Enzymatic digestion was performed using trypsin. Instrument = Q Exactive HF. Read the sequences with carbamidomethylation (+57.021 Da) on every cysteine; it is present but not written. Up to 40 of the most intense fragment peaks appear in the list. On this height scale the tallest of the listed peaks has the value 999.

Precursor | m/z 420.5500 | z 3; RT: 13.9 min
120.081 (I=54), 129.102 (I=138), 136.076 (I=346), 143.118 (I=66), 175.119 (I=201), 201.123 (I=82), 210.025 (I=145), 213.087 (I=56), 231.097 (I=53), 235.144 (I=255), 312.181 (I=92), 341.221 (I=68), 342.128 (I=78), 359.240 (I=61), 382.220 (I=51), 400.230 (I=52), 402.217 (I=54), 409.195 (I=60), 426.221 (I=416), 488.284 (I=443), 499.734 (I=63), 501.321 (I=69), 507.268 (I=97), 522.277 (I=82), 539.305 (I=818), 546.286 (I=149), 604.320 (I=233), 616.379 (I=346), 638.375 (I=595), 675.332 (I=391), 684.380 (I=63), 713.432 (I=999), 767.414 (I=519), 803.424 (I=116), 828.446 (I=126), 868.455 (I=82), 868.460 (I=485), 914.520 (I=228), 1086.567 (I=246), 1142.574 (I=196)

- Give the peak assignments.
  {"539.305": "y4", "638.375": "y5", "767.414": "y6", "868.460": "y7", "426.221": "y3", "136.076": "imm Y", "235.144": "a2", "175.119": "y1", "312.181": "y2", "522.277": "y4-17", "409.195": "y3-17", "213.087": "internal-ET-18", "231.097": "internal-ET"}

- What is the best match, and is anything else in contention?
  YVETEVLNHR - 0.99

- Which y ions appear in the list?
  y1, y2, y3, y4, y5, y6 and y7.

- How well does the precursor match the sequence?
  m/z calculated: 420.5508. Resulting error: -1.9 ppm.